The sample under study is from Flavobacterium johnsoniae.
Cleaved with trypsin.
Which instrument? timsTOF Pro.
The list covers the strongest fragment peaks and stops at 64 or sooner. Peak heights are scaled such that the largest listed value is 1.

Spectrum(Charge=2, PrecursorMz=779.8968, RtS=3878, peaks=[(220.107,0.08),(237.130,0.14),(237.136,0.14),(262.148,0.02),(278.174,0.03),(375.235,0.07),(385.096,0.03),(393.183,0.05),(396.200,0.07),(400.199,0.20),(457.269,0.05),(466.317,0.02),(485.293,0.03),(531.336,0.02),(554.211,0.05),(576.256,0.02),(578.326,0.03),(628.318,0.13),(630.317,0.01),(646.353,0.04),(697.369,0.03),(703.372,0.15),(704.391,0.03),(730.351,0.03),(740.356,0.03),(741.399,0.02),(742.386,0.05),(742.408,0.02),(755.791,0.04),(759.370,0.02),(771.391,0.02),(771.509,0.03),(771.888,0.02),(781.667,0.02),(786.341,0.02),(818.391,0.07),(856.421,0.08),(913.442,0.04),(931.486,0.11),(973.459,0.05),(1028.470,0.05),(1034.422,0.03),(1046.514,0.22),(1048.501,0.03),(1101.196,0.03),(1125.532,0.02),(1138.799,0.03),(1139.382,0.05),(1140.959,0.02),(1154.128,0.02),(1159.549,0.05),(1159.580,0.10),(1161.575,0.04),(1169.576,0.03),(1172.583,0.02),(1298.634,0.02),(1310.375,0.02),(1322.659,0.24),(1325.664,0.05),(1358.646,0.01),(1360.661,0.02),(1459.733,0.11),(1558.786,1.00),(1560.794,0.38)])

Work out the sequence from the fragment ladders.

The precursor ion at m/z 779.8968 carries charge 2+, so its neutral mass is 1557.779 Da.

Reading the y ions from the C-terminus, with water plus a proton (19.018) as the start:
y2 262.148: +243.130 = perhaps D + K, or R + S (order unknown)
y3 375.235: +113.087 = L/I
y(n) 646.353: +271.118 = perhaps D + R (order unknown)
y(n) 703.372: +57.019 = G
y(n) 818.391: +115.019 = D
y(n) 931.486: +113.095 = L/I
y(n) 1046.514: +115.028 = D
y(n) 1159.580: +113.066 = L/I
y(n) 1322.659: +163.079 = Y
y(n) 1459.733: +137.074 = H
From the last y ion to the whole peptide (MH+): 99.05 = V

The b ladder begins at 1.007 (a proton) and is read from the N-terminus:
b2 237.136: +236.129 = perhaps H + V (order unknown)
b3 400.199: +163.063 = Y
b5 628.318: +228.119 = perhaps D + L/I, or E + V (order unknown)
b6 741.399: +113.081 = L/I
b7 856.421: +115.022 = D
b8 913.442: +57.021 = G
b9 1028.470: +115.028 = D

b 1028.470 plus y 375.235 differs from the neutral mass plus two protons by 156.09 = perhaps R, or G + V (order unknown)

Sequence with mass gaps: VHYLDLDGD<156.09>L<243.130>. Each L may be isoleucine.

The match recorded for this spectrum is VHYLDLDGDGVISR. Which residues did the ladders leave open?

- GV: calculated 156.090, observed 156.09
- SR: calculated 243.133, observed 243.130
The peptide's calculated mass is 1557.779 Da.

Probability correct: 99%
Ion assignments: [(237.136, "b2+"), (262.148, "y2+"), (375.235, "y3+"), (400.199, "b3+"), (628.318, "b5+"), (646.353, "y6+"), (703.372, "y7+"), (741.399, "b6+"), (771.391, "p-NH3++"), (771.888, "p-NH3++ iso1"), (818.391, "y8+"), (856.421, "b7+"), (913.442, "b8+"), (931.486, "y9+"), (1028.470, "b9+"), (1046.514, "y10+"), (1159.580, "y11+"), (1322.659, "y12+"), (1459.733, "y13+"), (1558.786, "p+")]